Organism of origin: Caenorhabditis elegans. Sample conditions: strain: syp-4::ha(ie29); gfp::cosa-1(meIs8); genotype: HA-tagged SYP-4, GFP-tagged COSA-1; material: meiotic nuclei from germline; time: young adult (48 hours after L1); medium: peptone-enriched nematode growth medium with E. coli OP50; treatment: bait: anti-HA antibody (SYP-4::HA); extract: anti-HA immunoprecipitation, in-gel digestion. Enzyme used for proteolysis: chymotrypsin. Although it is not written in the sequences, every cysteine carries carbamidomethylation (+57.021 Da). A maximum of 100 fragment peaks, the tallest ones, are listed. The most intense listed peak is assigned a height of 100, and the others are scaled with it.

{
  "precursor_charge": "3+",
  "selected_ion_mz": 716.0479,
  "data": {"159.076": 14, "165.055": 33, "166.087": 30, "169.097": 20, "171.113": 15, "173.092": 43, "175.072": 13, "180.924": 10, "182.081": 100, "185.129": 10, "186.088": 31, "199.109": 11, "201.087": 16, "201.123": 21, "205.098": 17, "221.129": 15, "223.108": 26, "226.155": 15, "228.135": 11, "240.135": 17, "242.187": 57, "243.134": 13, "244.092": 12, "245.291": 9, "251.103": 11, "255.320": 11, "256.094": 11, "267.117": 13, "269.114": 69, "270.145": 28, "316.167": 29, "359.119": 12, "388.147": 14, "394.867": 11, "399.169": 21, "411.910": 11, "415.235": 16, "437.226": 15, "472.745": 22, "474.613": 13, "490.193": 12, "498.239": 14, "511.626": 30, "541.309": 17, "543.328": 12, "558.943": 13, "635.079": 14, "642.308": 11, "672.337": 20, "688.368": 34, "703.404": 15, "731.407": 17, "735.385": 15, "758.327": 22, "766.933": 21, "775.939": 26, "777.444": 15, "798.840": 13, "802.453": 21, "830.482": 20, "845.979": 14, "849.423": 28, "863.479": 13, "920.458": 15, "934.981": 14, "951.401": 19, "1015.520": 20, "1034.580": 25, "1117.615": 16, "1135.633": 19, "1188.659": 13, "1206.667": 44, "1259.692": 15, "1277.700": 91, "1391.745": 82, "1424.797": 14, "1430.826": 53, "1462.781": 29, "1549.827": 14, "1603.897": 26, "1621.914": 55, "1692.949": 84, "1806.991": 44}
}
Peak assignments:
y1	182.081
y2	269.114
b2	175.072
b7	731.407
b8	830.482
b15²⁺	775.939
b16	1621.914
b17	1692.949
b18	1806.991
y2-H2O	251.103
b3-H2O	270.145
b15-H2O²⁺	766.933
b16-H2O	1603.897
b16-H2O²⁺	802.453
int(PAF)	316.167
int(PAFV)	415.235
int(PAFVK)	543.328
Peptide call: SSLKPAFVKPHGTVTAANASY
Certainty: fairly high
Alternative assignments: none
Formula: C97H152N26O29 | Calculated monoisotopic mass: 2145.1219 Da | Intensity explained: 30% | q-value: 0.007 | Source protein: Probable 3-ketoacyl-CoA thiolase (hadb-1, P34255) | Species: Caenorhabditis elegans | Residues whose order the peaks leave open: L3-F7, K9-T15